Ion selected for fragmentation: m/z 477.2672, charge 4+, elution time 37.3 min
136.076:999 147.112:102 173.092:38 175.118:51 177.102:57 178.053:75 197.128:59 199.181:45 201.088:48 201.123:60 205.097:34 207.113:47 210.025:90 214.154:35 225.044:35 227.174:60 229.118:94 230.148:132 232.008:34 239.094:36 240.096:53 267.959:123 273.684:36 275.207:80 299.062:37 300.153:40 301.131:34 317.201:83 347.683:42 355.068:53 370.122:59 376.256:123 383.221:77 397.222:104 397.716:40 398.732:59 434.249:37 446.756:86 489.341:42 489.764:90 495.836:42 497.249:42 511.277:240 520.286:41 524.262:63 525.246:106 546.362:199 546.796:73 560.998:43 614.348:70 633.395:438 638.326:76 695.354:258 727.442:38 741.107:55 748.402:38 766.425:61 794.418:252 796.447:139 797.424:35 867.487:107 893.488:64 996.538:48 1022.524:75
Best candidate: QLYHLGVVEAYSGLTKK (almost certain, 99%)
Elemental formula: C88H140N22O25; Theoretical neutral mass: 1905.0360 Da; Precursor error: +1.9 ppm; Explained intensity: 76%; Bonds covered: 9 of 16; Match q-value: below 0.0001; Protein match: ATP-dependent RNA helicase A (DHX9, Q08211); Protein positions: 249-265; Species: Homo sapiens; Neutral mass: 1905.040 Da; Order not fixed by the main ion series: Q1-V8
Peaks accounted for: y1+ at 147.11, y2+ at 275.21, y3+ at 376.26, y4+ at 489.34, y5+ at 546.36, y5++ at 273.68, y6+ at 633.40, y6++ at 317.20, y7+ at 796.45, y7++ at 398.73, y8+ at 867.49, y8++ at 434.25, y9+ at 996.54, b9++ at 520.29, y9-H2O++ at 489.76, b4-H2O+ at 524.26, b4-NH3+ at 525.25, b5-NH3+ at 638.33, b6-NH3+ at 695.35, b6-H2O++ at 347.68, b7-NH3+ at 794.42, b7-H2O++ at 397.22, b7-NH3++ at 397.72, b8-NH3+ at 893.49, b8-H2O++ at 446.76, b9-NH3+ at 1022.52, b9-H2O++ at 511.28, b10-H2O++ at 546.80, a2+ at 214.15, int(EA-CO) at 173.09, int(EA) at 201.09, int(VE-CO) at 201.12, int(VE) at 229.12, int(TK) at 230.15, int(VEA) at 300.15, int(YH) at 301.13, immonium Y at 136.08

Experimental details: Taxonomy: Homo sapiens. Protease: trypsin.